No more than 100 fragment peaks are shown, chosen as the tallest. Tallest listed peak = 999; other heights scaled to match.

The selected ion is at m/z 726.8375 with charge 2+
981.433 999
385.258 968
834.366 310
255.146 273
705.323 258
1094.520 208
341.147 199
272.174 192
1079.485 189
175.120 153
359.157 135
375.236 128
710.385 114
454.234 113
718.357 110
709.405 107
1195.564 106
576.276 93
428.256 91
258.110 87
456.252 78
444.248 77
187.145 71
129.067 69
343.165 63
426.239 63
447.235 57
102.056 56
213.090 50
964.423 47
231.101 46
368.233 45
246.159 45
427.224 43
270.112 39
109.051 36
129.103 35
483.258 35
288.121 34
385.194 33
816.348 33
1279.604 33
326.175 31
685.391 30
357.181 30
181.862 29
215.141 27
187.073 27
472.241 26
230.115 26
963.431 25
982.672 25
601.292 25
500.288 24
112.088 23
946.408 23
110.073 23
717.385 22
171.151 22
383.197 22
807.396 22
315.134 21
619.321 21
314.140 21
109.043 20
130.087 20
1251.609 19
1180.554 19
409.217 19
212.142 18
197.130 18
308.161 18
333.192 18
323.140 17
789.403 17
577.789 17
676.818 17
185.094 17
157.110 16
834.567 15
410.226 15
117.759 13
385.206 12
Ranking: {"AGETIFEEENSAR": "99%"}
Molecular formula: C60H93N17O25
Theoretical neutral mass: 1451.6529 Da
Precursor error: +5.2 ppm
Share of listed intensity explained: 52%
Backbone bonds with an ion: 11 of 12
Measured neutral mass: 1451.660 Da
Explained peaks:
* 102.056 = imm E
* 112.088 = imm R-NH3
* 129.067 = b2
* 157.110 = y1-H2O
* 175.120 = y1
* 187.073 = internal-GE
* 187.145 = internal-TI-CO
* 197.130 = internal-TI-H2O
* 213.090 = internal-ET-H2O
* 215.141 = internal-TI
* 230.115 = a3
* 231.101 = internal-ET
* 246.159 = y2
* 258.110 = b3
* 270.112 = internal-GET-H2O
* 288.121 = internal-GET
* 333.192 = y3
* 341.147 = b4-H2O
* 359.157 = b4
* 444.248 = a5
* 447.235 = y4
* 454.234 = b5-H2O
* 472.241 = b5
* 576.276 = y5
* 601.292 = b6-H2O
* 619.321 = b6
* 705.323 = y6
* 816.348 = y7-H2O
* 834.366 = y7
* 963.431 = y8-H2O
* 964.423 = y8-NH3
* 981.433 = y8
* 1094.520 = y9
* 1195.564 = y10

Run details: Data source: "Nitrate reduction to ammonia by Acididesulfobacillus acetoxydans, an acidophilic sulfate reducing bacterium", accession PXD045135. The sample analysed here came from Acididesulfobacillus acetoxydans. Sample details: strain: DSM 29876; material: cells; medium: anoxic basal medium with glycerol and yeast extract; time: mid-exponential phase; treatment: nitrate as electron acceptor (20 mM nitrate). Proteins were subjected to digestion with trypsin. Mass spectrometer Orbitrap Exploris 480, fragmentation HCD.